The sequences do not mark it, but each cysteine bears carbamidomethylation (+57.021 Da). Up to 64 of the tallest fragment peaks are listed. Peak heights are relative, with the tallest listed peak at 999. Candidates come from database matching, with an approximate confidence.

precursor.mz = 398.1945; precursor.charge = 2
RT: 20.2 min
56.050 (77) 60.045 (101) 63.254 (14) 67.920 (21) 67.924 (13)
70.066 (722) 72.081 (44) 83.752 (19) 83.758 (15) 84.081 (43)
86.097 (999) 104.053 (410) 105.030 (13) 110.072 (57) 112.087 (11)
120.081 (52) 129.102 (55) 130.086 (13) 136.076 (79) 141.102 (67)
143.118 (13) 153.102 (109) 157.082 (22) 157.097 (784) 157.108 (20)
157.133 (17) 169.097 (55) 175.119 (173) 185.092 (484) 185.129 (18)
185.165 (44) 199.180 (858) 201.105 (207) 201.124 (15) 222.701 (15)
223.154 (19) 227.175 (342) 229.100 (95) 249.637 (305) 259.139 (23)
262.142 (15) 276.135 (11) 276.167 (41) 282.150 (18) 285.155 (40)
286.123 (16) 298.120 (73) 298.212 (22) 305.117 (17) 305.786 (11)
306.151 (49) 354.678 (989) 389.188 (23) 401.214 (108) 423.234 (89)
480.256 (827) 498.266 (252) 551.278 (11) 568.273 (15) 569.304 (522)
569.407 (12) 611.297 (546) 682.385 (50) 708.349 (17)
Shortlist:
1) SPMGFTR - 0.99
Mods: none
Theoretical neutral mass: 794.3745 Da
Precursor mass error: -0.1 ppm
Share of listed intensity explained: 56%
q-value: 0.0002
Observed mass: 794.374 Da
Order not shown by the fragments: none
Interpreted peaks: y6^2 354.678 | y4 480.256 | a2 157.097 | imm(P) 70.066 | y5 611.297 | b2 185.092 | imm(M) 104.053 | int PM-28 201.105 | y1 175.119 | a1 60.045 | int PM 229.100 | y3 423.234 | b3-18 298.120 | imm(F) 120.081 | y5^2 306.151 | y2 276.167 | y2-17 259.139 | parent-18^2 389.188 | y1-18 157.108 | y6 708.349 | int PMG 286.123 | imm(R-17) 112.087

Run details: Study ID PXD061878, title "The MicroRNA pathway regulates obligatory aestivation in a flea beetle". Sample organism: Psylliodes chrysocephalus. Experimental condition: material: whole body, adult females (pool of 4). Protein cleavage by trypsin. Spectra were recorded on Q Exactive using HCD fragmentation.